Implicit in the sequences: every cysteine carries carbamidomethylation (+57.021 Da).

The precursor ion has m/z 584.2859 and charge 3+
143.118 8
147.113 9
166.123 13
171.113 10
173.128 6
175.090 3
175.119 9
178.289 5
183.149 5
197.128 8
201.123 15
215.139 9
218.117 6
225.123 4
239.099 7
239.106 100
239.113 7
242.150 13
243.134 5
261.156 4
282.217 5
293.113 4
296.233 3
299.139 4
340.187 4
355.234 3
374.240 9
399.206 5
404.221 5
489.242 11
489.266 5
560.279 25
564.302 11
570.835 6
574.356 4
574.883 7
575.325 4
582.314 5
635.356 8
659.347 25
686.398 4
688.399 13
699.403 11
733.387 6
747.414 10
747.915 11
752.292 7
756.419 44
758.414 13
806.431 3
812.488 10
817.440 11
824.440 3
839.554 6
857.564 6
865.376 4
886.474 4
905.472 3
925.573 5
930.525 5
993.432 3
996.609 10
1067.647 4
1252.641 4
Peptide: AMQEYELQVVAAQDR
Probability: 99%
Modifications: none; Calculated mass: 1749.8356 Da; Intensity explained: 18%; Bond coverage: 7 of 14; Protein match: Pyridoxal kinase PdxY (pdxY, Q8X649); Protein positions: 260-274; Species: Escherichia coli; Measured neutral mass: 1749.836 Da; Stretches of unproven order: A1-E6, A12-D14
Fragment matches: 659.347 = y6 | 560.279 = y5 | 758.414 = y7 | 489.242 = y4 | 175.119 = y1 | 752.292 = b6 | 886.474 = y8 | 865.376 = b7 | 175.090 = a2 | 993.432 = b8

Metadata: The origin of the sample is Escherichia coli. Sample details: run type: fraction series; strain: K12; material: affinity pull-down eluate from cell lysate; genotype: SPA-tagged nusG; treatment: anti-FLAG pull-down, bait NusG; extract: sulfo-SDA crosslinked tryptic peptides, peptide size exclusion fraction; fraction: SEC fraction 10. Enzyme used for proteolysis: trypsin. Recorded on Orbitrap Fusion Lumos.